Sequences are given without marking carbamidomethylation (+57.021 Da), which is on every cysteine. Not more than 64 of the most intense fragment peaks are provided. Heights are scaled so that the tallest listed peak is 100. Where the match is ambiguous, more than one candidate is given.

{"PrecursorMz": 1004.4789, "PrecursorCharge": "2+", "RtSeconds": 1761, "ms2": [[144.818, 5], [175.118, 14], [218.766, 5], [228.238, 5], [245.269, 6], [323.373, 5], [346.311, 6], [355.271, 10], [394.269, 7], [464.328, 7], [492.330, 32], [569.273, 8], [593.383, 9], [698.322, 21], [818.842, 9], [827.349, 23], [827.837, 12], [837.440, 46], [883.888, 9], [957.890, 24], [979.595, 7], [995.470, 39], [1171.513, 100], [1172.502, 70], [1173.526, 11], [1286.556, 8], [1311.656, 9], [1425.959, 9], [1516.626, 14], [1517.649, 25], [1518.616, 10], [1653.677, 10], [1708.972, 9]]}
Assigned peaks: 175.12: y1, 569.27: y4, 698.32: y5, 1171.51: y9, 1286.56: y10, 1516.63: y12, 1653.68: y13, 827.35: y13++, 883.89: y14++, 355.27: b3, 492.33: b4, 593.38: b5, 837.44: b7, 818.84: y13-NH3++, 995.47: precursor-H2O++
Top hit: KLIHTEDPFNDEHQER (prob. 0.99)
Calculated monoisotopic mass: 2006.9446 Da | Mass error: -0.7 ppm | Explained intensity: 60% | Backbone bonds with an ion: 9 of 15 | Protein match: Ubinuclein-2 (UBN2, Q6ZU65) | Order not shown by the fragments: K1-L2, P8-D11, H13-E15

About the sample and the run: Sample species: Homo sapiens. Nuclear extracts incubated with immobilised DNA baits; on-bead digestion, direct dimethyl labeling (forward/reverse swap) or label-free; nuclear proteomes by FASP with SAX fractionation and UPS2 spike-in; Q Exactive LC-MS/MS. Digest: trypsin. The fragments were produced by HCD.